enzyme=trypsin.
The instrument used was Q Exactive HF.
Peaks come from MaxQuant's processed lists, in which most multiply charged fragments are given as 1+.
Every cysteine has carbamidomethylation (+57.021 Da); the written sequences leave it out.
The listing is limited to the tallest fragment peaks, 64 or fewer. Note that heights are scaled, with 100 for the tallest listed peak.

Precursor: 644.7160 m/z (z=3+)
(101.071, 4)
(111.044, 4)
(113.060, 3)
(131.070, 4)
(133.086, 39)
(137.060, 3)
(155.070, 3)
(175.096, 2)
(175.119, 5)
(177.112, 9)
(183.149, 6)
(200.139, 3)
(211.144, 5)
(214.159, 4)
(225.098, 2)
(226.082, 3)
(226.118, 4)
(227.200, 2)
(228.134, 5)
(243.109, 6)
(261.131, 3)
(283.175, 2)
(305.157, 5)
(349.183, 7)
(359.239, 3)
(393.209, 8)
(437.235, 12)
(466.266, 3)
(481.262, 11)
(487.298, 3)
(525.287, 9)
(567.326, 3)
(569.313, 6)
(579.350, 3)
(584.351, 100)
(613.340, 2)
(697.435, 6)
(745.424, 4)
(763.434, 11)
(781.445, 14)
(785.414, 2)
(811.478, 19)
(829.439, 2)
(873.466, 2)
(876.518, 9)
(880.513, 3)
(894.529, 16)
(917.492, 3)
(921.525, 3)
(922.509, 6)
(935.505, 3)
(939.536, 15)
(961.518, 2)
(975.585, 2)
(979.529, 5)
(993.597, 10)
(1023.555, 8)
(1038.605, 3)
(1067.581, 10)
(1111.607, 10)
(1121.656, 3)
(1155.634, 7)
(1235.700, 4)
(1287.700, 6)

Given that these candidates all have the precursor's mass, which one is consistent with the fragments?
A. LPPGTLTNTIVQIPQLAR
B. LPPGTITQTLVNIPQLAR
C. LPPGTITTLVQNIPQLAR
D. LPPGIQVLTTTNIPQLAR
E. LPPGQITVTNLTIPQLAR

Chosen: C (LPPGTITTLVQNIPQLAR).

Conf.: 99%
Fragment matches: y1 = 175.119; y3 = 359.239; y4 = 487.298; y5 = 584.351; y6 = 697.435; y7 = 811.478; y8 = 939.536; y9 = 1038.605; b2 = 211.144; b5 = 466.266; b6 = 579.350; b8 = 781.445; b9 = 894.529; b10 = 993.597; b11 = 1121.656; b12 = 1235.700; y5-NH3 = 567.326; y8-NH3 = 922.509; b8-H2O = 763.434; b9-H2O = 876.518; b10-H2O = 975.585; a2 = 183.149; internal-VQ-CO = 200.139; internal-PQ = 226.118; internal-VQ = 228.134; internal-QN = 243.109; immonium Q = 101.071